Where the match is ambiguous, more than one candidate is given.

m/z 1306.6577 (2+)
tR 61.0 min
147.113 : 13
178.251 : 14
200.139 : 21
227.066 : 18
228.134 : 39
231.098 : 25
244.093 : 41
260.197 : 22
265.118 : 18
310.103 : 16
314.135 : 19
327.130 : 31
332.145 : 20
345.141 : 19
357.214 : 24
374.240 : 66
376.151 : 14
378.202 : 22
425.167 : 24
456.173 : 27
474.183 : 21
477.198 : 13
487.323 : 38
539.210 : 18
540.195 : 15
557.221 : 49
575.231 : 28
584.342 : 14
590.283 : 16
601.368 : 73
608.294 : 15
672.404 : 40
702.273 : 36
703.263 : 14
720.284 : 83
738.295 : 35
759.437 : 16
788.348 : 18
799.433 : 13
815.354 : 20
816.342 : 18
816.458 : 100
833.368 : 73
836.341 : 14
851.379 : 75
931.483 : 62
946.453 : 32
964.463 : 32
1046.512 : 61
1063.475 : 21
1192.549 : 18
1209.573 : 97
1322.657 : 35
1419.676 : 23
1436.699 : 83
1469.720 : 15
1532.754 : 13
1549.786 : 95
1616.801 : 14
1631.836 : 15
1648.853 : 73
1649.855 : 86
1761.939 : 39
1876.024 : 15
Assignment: DQTETYLIVLNIYDDGSANINLK, 99%
Molecular formula: C115H182N28O41
Precursor error: -0.3 ppm
Share of listed intensity explained: 85%
Bonds covered: 21 of 22
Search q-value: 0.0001
Measured neutral mass: 2611.301 Da
Peak identities: y1 at 147.11; int(LN-28) at 200.14; b2-17 at 227.07; int(LN) at 228.13; int(TE) at 231.10; b2 at 244.09; y2 at 260.20; int(TY) at 265.12; int(TET-18) at 314.14; b3-18 at 327.13; int(TET) at 332.15; b3 at 345.14; y3-17 at 357.21; y3 at 374.24; int(TYL) at 378.20; b4-18 at 456.17; b4 at 474.18; y4 at 487.32; b5-18 at 557.22; b5 at 575.23; y5-17 at 584.34; y5 at 601.37; y6 at 672.40; b6-18 at 720.28; b6 at 738.30; y7 at 759.44; y8-17 at 799.43; y8 at 816.46; b7-18 at 833.37; b7 at 851.38; y9 at 931.48; b8-18 at 946.45; b8 at 964.46; y10 at 1046.51; y11-17 at 1192.55; y11 at 1209.57; y12 at 1322.66; y13-17 at 1419.68; y13 at 1436.70; y14-17 at 1532.75; y14 at 1549.79; y15-17 at 1631.84; y15 at 1648.85; y15 isotope at 1649.86; y16 at 1761.94

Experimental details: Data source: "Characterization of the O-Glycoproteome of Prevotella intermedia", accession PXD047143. Source organism: Prevotella intermedia ATCC 25611 = DSM 20706. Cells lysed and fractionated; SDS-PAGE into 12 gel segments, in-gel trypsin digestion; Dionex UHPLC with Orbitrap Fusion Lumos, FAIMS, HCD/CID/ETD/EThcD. Sample conditions: strain: ATCC 25611. For digestion, trypsin was used. Acquisition instrument: Orbitrap Fusion Lumos.